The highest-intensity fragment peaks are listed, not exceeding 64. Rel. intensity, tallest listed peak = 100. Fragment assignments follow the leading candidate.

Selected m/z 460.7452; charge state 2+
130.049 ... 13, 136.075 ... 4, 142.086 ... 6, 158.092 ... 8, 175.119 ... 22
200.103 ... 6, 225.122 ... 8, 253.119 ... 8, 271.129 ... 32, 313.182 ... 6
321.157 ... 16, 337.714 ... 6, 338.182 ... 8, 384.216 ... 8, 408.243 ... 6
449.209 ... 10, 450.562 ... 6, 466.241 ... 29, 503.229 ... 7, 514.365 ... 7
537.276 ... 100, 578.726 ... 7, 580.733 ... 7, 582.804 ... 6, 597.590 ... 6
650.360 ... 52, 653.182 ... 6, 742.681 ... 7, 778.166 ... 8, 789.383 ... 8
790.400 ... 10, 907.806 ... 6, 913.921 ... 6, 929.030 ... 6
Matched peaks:
y4: 537.276
y5: 650.360
b2: 271.129
y3: 466.241
y1: 175.119
y2-NH3: 321.157
y3-NH3: 449.209
y1-NH3: 158.092
b3: 384.216
b2-H2O: 253.119
y2: 338.182
int. AQ: 200.103
b1: 142.086
Y immonium: 136.075
Candidate: (+27.99)-LELAQYR - probable, 85%
Elemental formula: C41H65N11O13
Explained intensity: 69%
Backbone bonds with an ion: 6 of 6
Precursor neutral mass: 919.476 Da

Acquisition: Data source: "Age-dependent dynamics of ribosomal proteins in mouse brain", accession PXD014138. Source organism: Mus musculus. Sample details: strain: CD-1 IGS. Digestion: trypsin. What were the spectra measured on? Orbitrap Fusion.